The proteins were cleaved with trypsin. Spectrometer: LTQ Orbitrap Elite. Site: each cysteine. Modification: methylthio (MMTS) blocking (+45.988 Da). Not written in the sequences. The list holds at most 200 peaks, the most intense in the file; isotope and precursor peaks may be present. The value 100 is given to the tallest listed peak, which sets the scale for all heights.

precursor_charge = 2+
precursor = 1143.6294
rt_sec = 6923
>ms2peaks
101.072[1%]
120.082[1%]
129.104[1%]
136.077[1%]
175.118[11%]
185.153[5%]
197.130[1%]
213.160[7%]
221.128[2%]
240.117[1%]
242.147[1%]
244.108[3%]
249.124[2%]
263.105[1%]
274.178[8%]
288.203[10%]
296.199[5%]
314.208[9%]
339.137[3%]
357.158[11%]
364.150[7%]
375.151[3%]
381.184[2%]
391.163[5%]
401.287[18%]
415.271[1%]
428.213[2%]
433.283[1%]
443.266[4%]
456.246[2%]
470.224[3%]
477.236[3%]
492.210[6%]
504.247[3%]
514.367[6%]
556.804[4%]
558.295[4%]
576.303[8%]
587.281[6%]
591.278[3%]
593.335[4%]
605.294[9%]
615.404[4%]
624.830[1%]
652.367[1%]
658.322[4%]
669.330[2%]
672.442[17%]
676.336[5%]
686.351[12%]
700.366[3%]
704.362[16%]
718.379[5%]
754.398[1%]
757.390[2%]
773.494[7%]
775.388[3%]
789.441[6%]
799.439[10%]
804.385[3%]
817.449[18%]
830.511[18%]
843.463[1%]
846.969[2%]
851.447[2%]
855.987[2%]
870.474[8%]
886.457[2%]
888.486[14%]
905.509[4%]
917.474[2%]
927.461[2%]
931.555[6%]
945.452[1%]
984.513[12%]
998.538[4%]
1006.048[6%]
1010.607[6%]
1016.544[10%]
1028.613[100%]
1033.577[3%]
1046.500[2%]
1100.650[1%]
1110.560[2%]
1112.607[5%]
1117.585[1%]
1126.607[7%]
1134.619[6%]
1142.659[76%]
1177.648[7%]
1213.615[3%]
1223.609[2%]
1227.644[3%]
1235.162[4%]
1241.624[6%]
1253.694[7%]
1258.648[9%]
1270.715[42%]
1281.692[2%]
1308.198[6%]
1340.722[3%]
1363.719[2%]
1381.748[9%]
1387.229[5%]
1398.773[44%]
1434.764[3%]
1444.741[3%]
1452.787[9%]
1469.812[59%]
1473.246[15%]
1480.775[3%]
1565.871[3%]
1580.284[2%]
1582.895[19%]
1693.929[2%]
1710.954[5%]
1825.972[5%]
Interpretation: VLTFDQLAQQNPTGTGTILLR
Probability correct: 99%
Other candidates: none
Calculated mass: 2285.2379 Da
Error: +2.8 ppm
Bond coverage: 17 of 20
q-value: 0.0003
Observed mass: 2285.244 Da
Residues the ladder does not order: V1-L2, Q10-N11, G16-T17
Peak assignments: 1028.613 (y10), 1469.812 (y14), 1398.773 (y13), 1270.715 (y12), 1582.895 (y15), 401.287 (y3), 830.511 (y8), 817.449 (b7), 672.442 (y6), 704.362 (b6), 888.486 (b8), 686.351 (b6-18), 175.118 (y1), 1016.544 (b9), 288.203 (y2), 799.439 (b7-18), 1258.648 (b11), 1452.787 (y14-17), 1381.748 (y13-17), 314.208 (b3), 870.474 (b8-18), 576.303 (b5), 1253.694 (y12-17), 773.494 (y7), 364.150 (internal-TFD), 213.160 (b2), 931.555 (y9), 514.367 (y4), 1134.619 (parent-18^2+), 492.210 (internal-TFDQ), 1241.624 (b11-17), 1010.607 (y10-18), 296.199 (b3-18), 1710.954 (y16), 391.163 (internal-FDQ), 1825.972 (y17), 558.295 (b5-18), 998.538 (b9-18), 443.266 (b4-18), 477.236 (internal-LTFD), 504.247 (internal-FDQL), 1565.871 (y15-17), 855.987 (y16^2+), 1693.929 (y16-17), 846.969 (y16-18^2+), 249.124 (internal-TF), 428.213 (internal-DQLA), 221.128 (internal-TF-28), 120.082 (imm. F), 263.105 (internal-FD), 101.072 (imm. Q)